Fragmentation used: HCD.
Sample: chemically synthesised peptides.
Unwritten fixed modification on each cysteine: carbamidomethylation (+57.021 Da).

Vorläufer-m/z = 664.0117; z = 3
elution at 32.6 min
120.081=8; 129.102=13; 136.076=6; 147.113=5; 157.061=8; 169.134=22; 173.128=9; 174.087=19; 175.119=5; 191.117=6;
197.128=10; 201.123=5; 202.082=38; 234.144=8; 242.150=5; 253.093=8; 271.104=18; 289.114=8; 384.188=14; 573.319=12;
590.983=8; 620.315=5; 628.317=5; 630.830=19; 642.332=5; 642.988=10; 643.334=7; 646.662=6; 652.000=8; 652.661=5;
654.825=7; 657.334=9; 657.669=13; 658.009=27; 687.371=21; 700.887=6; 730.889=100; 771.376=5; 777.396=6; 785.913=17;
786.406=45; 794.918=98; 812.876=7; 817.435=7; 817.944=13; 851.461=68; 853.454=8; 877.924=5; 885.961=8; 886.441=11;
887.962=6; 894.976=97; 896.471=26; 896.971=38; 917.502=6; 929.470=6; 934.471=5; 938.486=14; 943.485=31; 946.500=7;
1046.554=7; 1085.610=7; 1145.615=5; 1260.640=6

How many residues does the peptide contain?
Peptide length = 18 residues.

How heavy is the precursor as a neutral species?
The neutral mass is 1989.013 Da, from (m/z − 1.00728) × 3.

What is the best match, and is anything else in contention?
NSSLQSIDVESVQRNVSK (99%)

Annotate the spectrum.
{"129.102": "y1-H2O", "147.113": "y1", "173.128": "int(SL-CO)", "174.087": "a2", "201.123": "int(SL)", "202.082": "b2", "234.144": "y2", "242.150": "int(LQ)", "271.104": "b3-H2O", "289.114": "b3", "384.188": "b4-H2O", "573.319": "y10^2", "630.830": "y11^2", "658.009": "prec-H2O^3", "687.371": "y12^2", "730.889": "y13^2", "785.913": "y14-H2O^2", "786.406": "y14-NH3^2", "794.918": "y14^2", "851.461": "y15^2", "885.961": "y16-H2O^2", "894.976": "y16^2", "938.486": "y17^2", "1046.554": "y9", "1145.615": "y10", "1260.640": "y11"}

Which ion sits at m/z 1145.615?
m/z 1145.615 corresponds to y10, i.e. the last 10 residues (VESVQRNVSK), charge 1+.